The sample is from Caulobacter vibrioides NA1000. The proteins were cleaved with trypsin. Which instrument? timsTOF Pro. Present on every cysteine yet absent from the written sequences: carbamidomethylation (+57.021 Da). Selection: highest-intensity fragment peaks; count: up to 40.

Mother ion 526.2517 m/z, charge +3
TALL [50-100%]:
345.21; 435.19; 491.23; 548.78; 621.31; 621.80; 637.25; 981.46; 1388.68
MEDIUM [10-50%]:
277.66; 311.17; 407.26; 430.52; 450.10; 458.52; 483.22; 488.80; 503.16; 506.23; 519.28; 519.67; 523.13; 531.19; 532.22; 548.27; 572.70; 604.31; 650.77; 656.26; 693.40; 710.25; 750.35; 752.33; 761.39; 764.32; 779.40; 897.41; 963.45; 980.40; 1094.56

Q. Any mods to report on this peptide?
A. None.

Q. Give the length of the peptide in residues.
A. 13 residues in total.

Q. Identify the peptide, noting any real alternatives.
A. GMFFISDYRDPTK - 99%

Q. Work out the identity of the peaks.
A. 345.21 [y3+], 779.40 [y6+], 981.46 [y8+], 491.23 [y8++], 1094.56 [y9+], 621.31 [y10++], 1388.68 [y11+], 761.39 [y6-H2O+], 963.45 [y8-H2O+]

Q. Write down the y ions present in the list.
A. y3, y6, y8, y9, y10 and y11.

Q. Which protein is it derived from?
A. Aminopeptidase N (CCNA_03680, A0A0H3CCT8), residues 912 to 924.

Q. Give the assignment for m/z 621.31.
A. For m/z 621.31, the assignment is y10++: the last 10 residues (FISDYRDPTK), charge 2+.